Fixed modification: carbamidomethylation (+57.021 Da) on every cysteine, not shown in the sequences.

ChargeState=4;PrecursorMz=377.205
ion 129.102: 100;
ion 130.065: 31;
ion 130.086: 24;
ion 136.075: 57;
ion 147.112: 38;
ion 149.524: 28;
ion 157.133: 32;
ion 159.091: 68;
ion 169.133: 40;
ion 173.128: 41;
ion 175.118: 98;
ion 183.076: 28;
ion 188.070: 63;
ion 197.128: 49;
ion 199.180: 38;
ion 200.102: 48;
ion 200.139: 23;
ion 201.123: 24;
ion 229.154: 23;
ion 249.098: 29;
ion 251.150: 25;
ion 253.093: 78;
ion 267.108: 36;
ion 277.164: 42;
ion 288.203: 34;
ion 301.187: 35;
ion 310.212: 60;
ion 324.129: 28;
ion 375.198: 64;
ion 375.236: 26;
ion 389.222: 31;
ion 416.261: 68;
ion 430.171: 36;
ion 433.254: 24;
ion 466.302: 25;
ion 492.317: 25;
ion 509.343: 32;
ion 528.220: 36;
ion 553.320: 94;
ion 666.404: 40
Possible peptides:
* ADHFGLAQLHQLR	0.99
Mods: none; Formula: C67H104N22O18; Matched intensity: 29%; Cleavages seen: 8 of 12; Source protein: Transcription-repair-coupling factor (mfd, P30958); Position in protein: 888-900; Measured neutral mass: 1504.791 Da
Ion assignments:
175.118: y_1
277.164: y_4^2
288.203: y_2
324.129: b_3
389.222: y_6-NH3^2
416.261: y_3
433.254: y_7^2
528.220: b_5
553.320: y_4
666.404: y_5

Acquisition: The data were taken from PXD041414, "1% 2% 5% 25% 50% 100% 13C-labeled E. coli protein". Organism of origin: Escherichia coli. Sample details: material: cells; medium: M9 minimal medium with glucose; extract: TCA-acetone protein extract, FASP tryptic digest; treatment: 13C-glucose labelling; dose: 5% 13C atom abundance. Cleaved with trypsin. Precursors were fragmented using HCD; instrument: Orbitrap Fusion.